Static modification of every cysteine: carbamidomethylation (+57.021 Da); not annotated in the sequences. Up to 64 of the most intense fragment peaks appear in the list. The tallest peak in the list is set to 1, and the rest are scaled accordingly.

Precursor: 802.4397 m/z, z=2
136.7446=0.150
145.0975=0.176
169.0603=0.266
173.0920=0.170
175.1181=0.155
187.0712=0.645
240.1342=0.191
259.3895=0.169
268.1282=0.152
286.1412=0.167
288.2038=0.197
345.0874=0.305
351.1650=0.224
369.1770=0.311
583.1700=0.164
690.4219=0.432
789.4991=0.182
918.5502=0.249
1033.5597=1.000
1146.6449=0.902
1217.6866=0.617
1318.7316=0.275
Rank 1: EGVTALDEVFAAILR [0.99]
Mass error: +1.9 ppm; Explained intensity: 83%; Bond coverage: 10 of 14; Protein match: GTPase Der (der, A0A0H3CA55)
Fragment ions:
ion	m/z
y1	175.12
y2	288.20
y6	690.42
y7	789.50
y8	918.55
y9	1033.56
y10	1146.64
y11	1217.69
y12	1318.73
b2	187.07
b3	286.14
b2-H2O	169.06
b3-H2O	268.13
b4-H2O	369.18
internal TA-CO	145.10
internal TA	173.09

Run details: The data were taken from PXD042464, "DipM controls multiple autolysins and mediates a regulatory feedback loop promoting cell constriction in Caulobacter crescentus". This one is from Caulobacter vibrioides. Sample conditions: strain: NA1000 derivative; material: cells; extract: anti-FLAG co-immunoprecipitation after formaldehyde crosslinking. Enzyme: trypsin. Instrument used: Q Exactive Plus. Fragmentation used: HCD.